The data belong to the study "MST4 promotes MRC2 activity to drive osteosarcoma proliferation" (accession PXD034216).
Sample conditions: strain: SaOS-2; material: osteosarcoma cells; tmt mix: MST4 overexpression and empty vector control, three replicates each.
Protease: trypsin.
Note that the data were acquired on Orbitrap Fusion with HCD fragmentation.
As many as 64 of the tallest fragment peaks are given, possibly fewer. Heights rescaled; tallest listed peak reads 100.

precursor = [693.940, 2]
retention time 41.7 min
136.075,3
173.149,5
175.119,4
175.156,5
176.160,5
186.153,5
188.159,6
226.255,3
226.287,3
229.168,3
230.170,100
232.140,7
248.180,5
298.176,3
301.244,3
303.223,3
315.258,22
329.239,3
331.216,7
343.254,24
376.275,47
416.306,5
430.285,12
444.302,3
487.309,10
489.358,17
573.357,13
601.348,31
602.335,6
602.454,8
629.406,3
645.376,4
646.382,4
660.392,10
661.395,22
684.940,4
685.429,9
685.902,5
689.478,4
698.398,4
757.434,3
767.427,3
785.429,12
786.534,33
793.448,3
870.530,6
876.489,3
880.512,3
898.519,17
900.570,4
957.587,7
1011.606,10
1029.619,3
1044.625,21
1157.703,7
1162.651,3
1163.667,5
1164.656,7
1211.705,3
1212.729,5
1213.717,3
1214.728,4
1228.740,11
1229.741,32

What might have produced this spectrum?
1) [TMT6plex]-ISGNPSLIK[TMT6plex] (almost certain, 99%)

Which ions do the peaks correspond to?
  230.17 cleaved tag
  376.28 y_1
  786.53 y_5
  601.35 b_4
  343.25 b_1
  315.26 a_1
  1044.63 y_8
  898.52 b_7
  489.36 y_2
  573.36 a_4
  785.43 b_6
  430.29 b_2
  487.31 b_3
  1011.61 b_8
  685.43 p-NH3++
  602.45 y_3
  957.59 y_7
  684.94 p-H2O++
  698.40 b_5
  689.48 y_4
  900.57 y_6
  298.18 internal-PSL
  757.43 a_6
  767.43 b_6-H2O
  880.51 b_7-H2O